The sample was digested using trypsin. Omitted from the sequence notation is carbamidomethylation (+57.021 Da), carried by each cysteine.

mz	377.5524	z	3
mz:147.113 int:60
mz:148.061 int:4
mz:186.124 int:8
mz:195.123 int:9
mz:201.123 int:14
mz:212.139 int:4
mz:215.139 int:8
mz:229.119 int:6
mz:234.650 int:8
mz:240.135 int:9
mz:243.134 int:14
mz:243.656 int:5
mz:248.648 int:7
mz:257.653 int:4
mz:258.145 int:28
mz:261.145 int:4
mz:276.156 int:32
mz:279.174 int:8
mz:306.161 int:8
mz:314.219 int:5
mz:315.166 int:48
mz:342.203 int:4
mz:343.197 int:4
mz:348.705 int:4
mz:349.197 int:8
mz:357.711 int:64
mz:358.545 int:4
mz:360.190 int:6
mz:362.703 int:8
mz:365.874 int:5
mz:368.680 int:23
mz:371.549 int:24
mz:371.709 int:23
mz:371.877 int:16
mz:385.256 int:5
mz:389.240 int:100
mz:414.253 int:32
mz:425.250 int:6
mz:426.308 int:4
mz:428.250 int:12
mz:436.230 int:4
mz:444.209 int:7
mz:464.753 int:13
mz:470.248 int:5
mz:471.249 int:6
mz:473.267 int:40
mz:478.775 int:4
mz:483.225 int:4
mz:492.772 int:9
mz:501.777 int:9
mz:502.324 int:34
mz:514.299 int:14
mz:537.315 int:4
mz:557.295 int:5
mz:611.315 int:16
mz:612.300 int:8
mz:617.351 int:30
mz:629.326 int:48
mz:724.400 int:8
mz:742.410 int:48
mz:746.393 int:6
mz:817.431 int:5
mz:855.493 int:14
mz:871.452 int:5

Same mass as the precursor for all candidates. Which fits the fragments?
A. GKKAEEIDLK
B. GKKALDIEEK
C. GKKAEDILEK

Candidate C, GKKAEDILEK. Compare the matched b and y ions: 14 for A, 12 for B and 22 for C.

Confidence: 99%
Fragment annotation: 147.113 (y1); 276.156 (y2); 389.240 (y3); 195.123 (y3++); 502.324 (y4); 617.351 (y5); 746.393 (y6); 817.431 (y7); 473.267 (y8++); 537.315 (y9++); 358.545 (y9+++); 186.124 (b2); 314.219 (b3); 385.256 (b4); 514.299 (b5); 257.653 (b5++); 629.326 (b6); 315.166 (b6++); 742.410 (b7); 371.709 (b7++); 855.493 (b8); 428.250 (b8++); 492.772 (b9++); 258.145 (y2-H2O); 464.753 (y8-NH3++); 248.648 (b5-H2O++); 611.315 (b6-H2O); 612.300 (b6-NH3); 306.161 (b6-H2O++); 724.400 (b7-H2O); 362.703 (b7-H2O++); 371.549 (p-H2O+++); 371.877 (p-NH3+++); 201.123 (internal DI-CO); 215.139 (internal LE-CO); 229.119 (internal DI); 243.134 (internal LE); 342.203 (internal DIL); 444.209 (internal KAED); 471.249 (internal EDIL)